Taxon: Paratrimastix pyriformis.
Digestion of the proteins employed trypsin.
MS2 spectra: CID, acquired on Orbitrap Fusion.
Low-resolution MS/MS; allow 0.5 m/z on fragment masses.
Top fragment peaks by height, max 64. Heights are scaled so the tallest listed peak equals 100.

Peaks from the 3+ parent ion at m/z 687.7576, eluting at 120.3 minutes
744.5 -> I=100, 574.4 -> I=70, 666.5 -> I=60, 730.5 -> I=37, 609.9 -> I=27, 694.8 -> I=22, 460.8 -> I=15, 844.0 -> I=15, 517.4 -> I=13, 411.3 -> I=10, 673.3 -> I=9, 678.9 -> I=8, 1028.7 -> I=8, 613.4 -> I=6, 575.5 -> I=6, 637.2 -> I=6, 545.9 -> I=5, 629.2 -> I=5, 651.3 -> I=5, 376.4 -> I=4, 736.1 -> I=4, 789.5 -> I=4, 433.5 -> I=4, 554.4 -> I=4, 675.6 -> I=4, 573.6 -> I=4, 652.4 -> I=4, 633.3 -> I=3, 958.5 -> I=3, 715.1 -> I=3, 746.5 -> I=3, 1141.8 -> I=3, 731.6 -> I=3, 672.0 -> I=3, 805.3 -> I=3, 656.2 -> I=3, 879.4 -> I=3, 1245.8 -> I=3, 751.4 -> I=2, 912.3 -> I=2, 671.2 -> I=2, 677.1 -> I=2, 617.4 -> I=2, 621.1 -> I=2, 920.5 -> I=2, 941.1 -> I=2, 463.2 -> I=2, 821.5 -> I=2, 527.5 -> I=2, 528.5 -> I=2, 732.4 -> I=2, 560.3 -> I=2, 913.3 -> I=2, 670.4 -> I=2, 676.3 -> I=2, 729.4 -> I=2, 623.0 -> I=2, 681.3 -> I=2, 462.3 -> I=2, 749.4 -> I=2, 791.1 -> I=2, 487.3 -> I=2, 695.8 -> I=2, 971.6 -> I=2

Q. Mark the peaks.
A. {"y_1": 376.4, "y_3": 574.4, "y_4": 673.3, "y_5": 730.5, "y_8": 1028.7, "y_9": 1141.8, "y_10^2": 621.1, "b_4": 613.4, "b_6": 821.5, "b_6^2": 411.3, "b_7": 920.5, "b_7^2": 460.8, "b_8^2": 517.4, "b_9^2": 545.9, "b_10^2": 609.9, "b_11^2": 666.5, "b_12^2": 694.8, "b_13^2": 744.5, "y_3 iso1": 575.5, "y_5 iso1": 731.6}

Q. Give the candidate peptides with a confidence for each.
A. (tmt)-AVNVAHVLGQLGVPTK(tmt), firm

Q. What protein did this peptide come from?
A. Fructose-1-phosphate kinase (PAPYR_2882, A0ABQ8UNA9), residues 42 to 57.

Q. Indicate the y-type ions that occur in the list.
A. y1, y3, y4, y5, y8, y9 and y10.

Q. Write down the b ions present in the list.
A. b4, b6, b7, b8, b9, b10, b11, b12 and b13.

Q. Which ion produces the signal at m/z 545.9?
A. The annotation at m/z 545.9 is b_9^2, which stands for the first 9 residues (AVNVAHVLG), charge 2+.